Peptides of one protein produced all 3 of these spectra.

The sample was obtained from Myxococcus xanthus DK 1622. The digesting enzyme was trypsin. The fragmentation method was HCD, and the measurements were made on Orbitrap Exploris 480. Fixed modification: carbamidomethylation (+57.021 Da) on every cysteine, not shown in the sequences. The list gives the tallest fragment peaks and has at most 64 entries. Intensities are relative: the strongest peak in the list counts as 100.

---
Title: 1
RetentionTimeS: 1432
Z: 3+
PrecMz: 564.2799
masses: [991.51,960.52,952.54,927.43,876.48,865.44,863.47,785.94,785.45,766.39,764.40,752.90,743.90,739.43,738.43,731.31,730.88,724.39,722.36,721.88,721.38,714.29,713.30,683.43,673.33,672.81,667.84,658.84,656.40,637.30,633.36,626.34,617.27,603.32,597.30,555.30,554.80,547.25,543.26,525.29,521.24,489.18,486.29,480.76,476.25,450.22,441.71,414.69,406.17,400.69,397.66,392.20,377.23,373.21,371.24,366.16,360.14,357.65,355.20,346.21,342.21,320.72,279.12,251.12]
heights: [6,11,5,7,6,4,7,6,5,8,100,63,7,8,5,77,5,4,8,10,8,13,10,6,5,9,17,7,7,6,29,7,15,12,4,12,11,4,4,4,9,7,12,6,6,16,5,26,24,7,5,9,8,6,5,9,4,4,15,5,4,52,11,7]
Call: ACQEKNPVMFLEPK
Assignment confidence: 99%
Explained peaks: y6 (764.40) | b6 (731.31) | y5 (633.36) | b7²⁺ (414.69) | b7-NH3²⁺ (406.17) | y3-H2O (355.20) | b5 (617.27) | b6-NH3 (714.29) | y4 (486.29) | internal MF (279.12) | y8 (960.52) | y12-NH3²⁺ (721.88) | b6-H2O (713.30) | internal MFLE (521.24) | b6²⁺ (366.16) | internal MFL (392.20) | y12-H2O²⁺ (721.38) | internal MF-CO (251.12) | y7 (863.47) | b4 (489.18) | b8 (927.43) | y8²⁺ (480.76) | y3 (373.21) | b3 (360.14)

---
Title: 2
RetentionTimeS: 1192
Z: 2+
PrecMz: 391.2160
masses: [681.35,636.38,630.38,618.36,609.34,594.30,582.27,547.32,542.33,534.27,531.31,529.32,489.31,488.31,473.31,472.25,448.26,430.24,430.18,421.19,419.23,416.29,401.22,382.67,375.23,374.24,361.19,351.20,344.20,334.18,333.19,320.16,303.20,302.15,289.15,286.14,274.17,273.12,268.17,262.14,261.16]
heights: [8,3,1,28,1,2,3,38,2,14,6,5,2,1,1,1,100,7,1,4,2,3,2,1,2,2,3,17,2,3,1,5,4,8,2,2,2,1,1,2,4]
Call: YAVPFGK
Assignment confidence: 95%
Explained peaks: y4 (448.26) | y5 (547.32) | y6 (618.36) | y3 (351.20) | internal PFG (302.15) | y4-H2O (430.24) | b3 (334.18) | internal VPF (344.20) | y5²⁺ (274.17) | internal VPFG (401.22) | y3-H2O (333.19) | internal AVP (268.17)

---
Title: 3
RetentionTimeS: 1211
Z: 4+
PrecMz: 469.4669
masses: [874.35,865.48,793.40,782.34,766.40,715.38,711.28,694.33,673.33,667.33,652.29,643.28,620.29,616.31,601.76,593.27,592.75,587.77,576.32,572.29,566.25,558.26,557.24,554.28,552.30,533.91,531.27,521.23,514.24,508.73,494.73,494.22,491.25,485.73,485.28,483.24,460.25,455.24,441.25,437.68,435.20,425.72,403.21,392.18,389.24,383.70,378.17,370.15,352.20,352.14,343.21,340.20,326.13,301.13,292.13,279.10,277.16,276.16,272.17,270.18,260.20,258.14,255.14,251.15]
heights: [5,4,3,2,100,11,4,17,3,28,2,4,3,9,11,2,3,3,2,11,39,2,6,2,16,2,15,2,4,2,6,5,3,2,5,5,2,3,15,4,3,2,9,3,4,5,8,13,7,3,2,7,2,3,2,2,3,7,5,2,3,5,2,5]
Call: GSIYHSHSFDATMTHIA
Assignment confidence: 99%
Explained peaks: b10²⁺ (566.25) | y4 (441.25) | internal MTH (370.15) | b11²⁺ (601.76) | y5 (572.29) | y3 (340.20) | internal THI (352.20) | b10-H2O²⁺ (557.24) | y9-H2O²⁺ (494.73) | b3 (258.14) | internal MTHI (483.24) | b12-H2O²⁺ (643.28) | b11-H2O²⁺ (592.75) | b8²⁺ (435.20) | y6 (673.33) | internal MTH-H2O (352.14) | b12²⁺ (652.29) | b9²⁺ (508.73)

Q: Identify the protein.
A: 2-oxoisovalerate dehydrogenase complex, E1 component, beta subunit (MXAN_4565, Q1D3P0).

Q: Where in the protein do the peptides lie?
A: GSIYHSHSFDATMTHIA (117-133), ACQEKNPVMFLEPK (153-166), YAVPFGK (212-218).

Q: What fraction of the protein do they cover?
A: 11%, that is 38 of 352 residues.